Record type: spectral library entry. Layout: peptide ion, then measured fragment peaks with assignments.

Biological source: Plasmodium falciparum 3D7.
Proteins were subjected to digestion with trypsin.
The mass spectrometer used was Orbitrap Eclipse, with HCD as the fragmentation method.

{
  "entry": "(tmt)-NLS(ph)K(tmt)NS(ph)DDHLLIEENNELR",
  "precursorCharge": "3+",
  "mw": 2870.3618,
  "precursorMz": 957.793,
  "peaks": {"110.071": [21, "imm(H)"],"136.076": 7,"148.806": 5,"148.817": 5,"173.149": 7,"175.119": [19, "y1"],"175.156": 5,"176.160": 8,"181.579": 9,"186.153": 5,"188.159": 7,"230.170": [100, "tag ion"],"248.181": 5,"288.203": [16, "y2"],"344.213": [19, "b1"],"376.276": 21,"429.303": [7, "a2"],"457.297": [9, "b2"],"473.329": 11,"490.319": 6,"526.319": [5, "b3-H3PO4"],"591.337": 6,"600.344": 6,"628.306": [5, "y5-NH3"],"645.332": [10, "y5"],"648.851": 26,"657.857": 13,"717.381": 14,"726.388": 8,"773.923": 5,"774.375": [8, "y6"],"892.812": 12,"898.815": 7,"903.418": [11, "y7"],"1016.502": [13, "y8"],"1129.585": [18, "y9"],"1242.667": [7, "y10"],"1379.729": [11, "y11"],"1380.731": [12, "y11 isotope"],"1495.762": 6}
}
Confidence: very strong, 99%

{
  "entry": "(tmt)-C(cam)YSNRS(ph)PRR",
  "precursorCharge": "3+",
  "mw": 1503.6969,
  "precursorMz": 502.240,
  "peaks": {"112.087": [13, "imm(R-NH3)"],"115.087": 15,"136.076": [16, "imm(Y)"],"175.119": [47, "y1"],"230.170": [15, "tag ion"],"254.161": 7,"272.172": 8,"362.206": [8, "a1"],"368.241": 14,"390.201": [31, "b1"],"411.246": [8, "y3-NH3"],"417.547": 13,"428.273": [8, "y3"],"441.727": 7,"449.570": 27,"455.272": 12,"455.573": 100,"455.724": [16, "b5(2+)"],"458.231": 7,"463.905": 48,"469.581": [27, "prec-H3PO4(3+)"],"480.268": 7,"485.242": 7,"490.234": [15, "b6-H3PO4(2+)"],"499.240": 7,"525.269": [6, "a2"],"553.264": [17, "b2"],"556.279": 9,"595.799": 11,"603.306": 7,"603.799": 6,"604.294": 11,"604.802": 13,"605.300": 18,"617.303": 16,"625.816": 13,"640.296": [13, "b3"],"657.322": 6,"754.338": [10, "b4"],"771.365": 12}
}
Confidence: very strong, 99%

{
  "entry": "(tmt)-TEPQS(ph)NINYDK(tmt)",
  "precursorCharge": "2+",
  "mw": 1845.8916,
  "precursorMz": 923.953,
  "peaks": {"110.071": 23,"120.081": 3,"136.076": [12, "imm(Y)"],"173.150": 10,"175.156": 4,"176.160": 5,"181.579": 8,"186.153": 9,"188.160": 8,"226.119": 4,"230.170": [100, "tag ion"],"248.181": 5,"252.109": 3,"287.192": 4,"303.223": [7, "a1"],"313.244": 3,"331.218": [14, "b1"],"344.213": 7,"344.250": 4,"345.198": 4,"376.276": [33, "y1"],"386.272": 4,"430.261": 3,"432.266": [12, "a2"],"458.256": 11,"459.240": 6,"460.261": [19, "b2"],"482.329": 4,"490.319": 5,"491.303": [4, "y2"],"577.330": 7,"605.325": 11,"612.333": 4,"626.330": 7,"654.366": [4, "y3"],"704.393": 4,"768.409": [6, "y4"],"874.965": [4, "prec-H3PO4(2+)"],"1251.651": 4,"1289.667": [4, "y9-H3PO4"]}
}
Confidence: very strong, 99%

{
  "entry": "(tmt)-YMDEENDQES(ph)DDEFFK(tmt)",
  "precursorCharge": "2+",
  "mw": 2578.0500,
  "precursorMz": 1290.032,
  "peaks": {"110.071": 3,"120.081": [3, "imm(F)"],"136.076": [4, "imm(Y)"],"173.149": 6,"175.156": 3,"176.160": 4,"181.579": 5,"186.153": 8,"188.160": 10,"229.167": 3,"230.170": [100, "tag ion"],"248.181": 3,"313.244": 2,"331.218": 4,"345.197": 3,"359.213": 7,"365.239": [11, "a1"],"376.276": [22, "y1"],"380.242": 3,"393.234": [14, "b1"],"460.261": 4,"496.279": [3, "a2"],"523.344": [5, "y2"],"524.274": [4, "b2"],"536.307": 4,"561.309": 4,"637.303": 3,"639.301": [18, "b3"],"662.356": 6,"670.412": [3, "y3"],"690.351": 12,"768.344": [5, "b4"],"799.456": [3, "y4"],"803.435": 4,"869.390": [2, "a5"],"890.460": 9,"897.386": [3, "b5"],"931.493": 3,"1117.557": 2,"1126.456": [5, "b7"]}
}
Confidence: very strong, 99%